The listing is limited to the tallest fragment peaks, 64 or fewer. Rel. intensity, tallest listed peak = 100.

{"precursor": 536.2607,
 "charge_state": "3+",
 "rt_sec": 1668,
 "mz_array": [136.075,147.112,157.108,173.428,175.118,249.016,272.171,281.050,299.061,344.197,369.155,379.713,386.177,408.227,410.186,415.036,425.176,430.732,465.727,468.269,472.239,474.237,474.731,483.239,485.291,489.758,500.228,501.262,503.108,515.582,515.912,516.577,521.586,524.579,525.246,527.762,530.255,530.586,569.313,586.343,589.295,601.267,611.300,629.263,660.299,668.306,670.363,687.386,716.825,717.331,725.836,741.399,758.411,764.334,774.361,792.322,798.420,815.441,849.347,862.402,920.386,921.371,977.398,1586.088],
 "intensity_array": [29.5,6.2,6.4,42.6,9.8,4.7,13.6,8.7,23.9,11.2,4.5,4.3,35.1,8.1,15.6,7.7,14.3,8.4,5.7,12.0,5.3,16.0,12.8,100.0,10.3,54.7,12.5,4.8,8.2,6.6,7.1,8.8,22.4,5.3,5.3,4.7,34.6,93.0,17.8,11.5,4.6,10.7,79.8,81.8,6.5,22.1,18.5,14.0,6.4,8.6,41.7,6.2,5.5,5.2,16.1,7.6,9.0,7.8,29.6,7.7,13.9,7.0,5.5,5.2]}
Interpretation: RGGDGGEYGATTGRPR (confident)
PTMs: none
Elemental formula: C64H103N25O24
Mass error: -0.3 ppm
Matched intensity: 65%
Backbone bonds with an ion: 10 of 15
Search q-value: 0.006
Measured neutral mass: 1605.760 Da
Matched peaks: 530.586 = precursor-17(3+), 629.263 = b7, 611.300 = y12(2+), 489.758 = y9(2+), 725.836 = y15(2+), 386.177 = b4, 530.255 = precursor-18(3+), 849.347 = b9, 136.075 = imm Y, 668.306 = b14(2+), 670.363 = y6-17, 569.313 = y5-17, 425.176 = b9(2+), 687.386 = y6, 920.386 = b10, 272.171 = y2, 468.269 = y4-17, 586.343 = y5, 344.197 = y6(2+), 601.267 = a7, 485.291 = y4, 175.118 = y1, 798.420 = y8-17, 717.331 = b15(2+) iso1, 408.227 = y8(2+), 815.441 = y8, 792.322 = b8, 660.299 = y13-17(2+), 716.825 = b15(2+), 157.108 = y1-18, 741.399 = y7-17, 764.334 = a8, 369.155 = b4-17, 379.713 = y7(2+)

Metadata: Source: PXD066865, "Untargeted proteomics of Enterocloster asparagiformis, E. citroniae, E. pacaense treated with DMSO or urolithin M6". The sample: material: cell lysate; treatment: vehicle (DMSO); time: 4 h. enzyme=trypsin. Run on Orbitrap Fusion.